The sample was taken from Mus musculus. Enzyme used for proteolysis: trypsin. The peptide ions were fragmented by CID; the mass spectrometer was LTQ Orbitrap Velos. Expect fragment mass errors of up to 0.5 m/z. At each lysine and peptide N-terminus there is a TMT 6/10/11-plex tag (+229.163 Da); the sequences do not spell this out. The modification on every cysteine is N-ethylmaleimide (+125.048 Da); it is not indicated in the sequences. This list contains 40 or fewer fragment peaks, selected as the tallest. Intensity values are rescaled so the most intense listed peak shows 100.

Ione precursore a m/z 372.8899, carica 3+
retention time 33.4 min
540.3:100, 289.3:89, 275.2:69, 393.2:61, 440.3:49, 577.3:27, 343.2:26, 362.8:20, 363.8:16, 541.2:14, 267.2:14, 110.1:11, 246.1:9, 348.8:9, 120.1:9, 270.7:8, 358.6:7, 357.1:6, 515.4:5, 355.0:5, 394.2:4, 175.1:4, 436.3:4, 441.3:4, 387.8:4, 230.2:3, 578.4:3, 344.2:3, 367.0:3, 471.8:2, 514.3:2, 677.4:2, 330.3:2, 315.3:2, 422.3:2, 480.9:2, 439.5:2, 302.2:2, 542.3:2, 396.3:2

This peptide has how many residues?
7 residues.

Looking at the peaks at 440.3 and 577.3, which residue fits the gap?
They sit 137.0 apart, and that matches histidine (H) (residue mass 137.1).

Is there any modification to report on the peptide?
The answer is no.

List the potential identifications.
LPHFFAR
Confidence: very high, 99%

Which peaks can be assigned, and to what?
110.1 = immonium H | 120.1 = immonium F | 175.1 = y1 | 246.1 = y2 | 270.7 = y4^2 | 289.3 = b3^2 | 315.3 = a1 | 343.2 = b1 | 362.8 = b4^2 | 387.8 = y6^2 | 393.2 = y3 | 394.2 = y3 13C | 422.3 = b2-H2O | 436.3 = b5^2 | 440.3 = b2 | 441.3 = b2 13C | 471.8 = b6^2 | 540.3 = y4 | 541.2 = y4 13C | 577.3 = b3 | 578.4 = b3 13C | 677.4 = y5